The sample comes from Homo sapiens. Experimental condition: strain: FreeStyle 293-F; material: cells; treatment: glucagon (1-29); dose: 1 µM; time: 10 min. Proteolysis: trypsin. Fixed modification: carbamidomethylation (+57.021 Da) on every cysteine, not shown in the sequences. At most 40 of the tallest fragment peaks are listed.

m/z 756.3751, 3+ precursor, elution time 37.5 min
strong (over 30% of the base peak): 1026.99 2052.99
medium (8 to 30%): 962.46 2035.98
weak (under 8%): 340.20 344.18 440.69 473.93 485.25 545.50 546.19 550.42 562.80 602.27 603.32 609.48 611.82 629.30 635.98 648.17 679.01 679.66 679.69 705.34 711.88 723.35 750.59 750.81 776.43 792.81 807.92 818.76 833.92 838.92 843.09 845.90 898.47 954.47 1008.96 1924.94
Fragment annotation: 611.82 -> y10++; 711.88 -> y12++; 962.46 -> y16++; 2052.99 -> y17+; 1026.99 -> y17++; 344.18 -> b3+; 602.27 -> b5+; 603.32 -> y10-NH3++; 2035.98 -> y17-NH3+
Best candidate: TLEEEDQSIVRPLETENHK [90%]
Modified residues: none; Formula: C95H155N27O37; Calculated monoisotopic mass: 2266.1077 Da; Precursor error: -1.9 ppm; Bond coverage: 5 of 18; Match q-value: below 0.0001; From protein: Nestin (NES, P48681); Protein positions: 724-742; Measured neutral mass: 2266.103 Da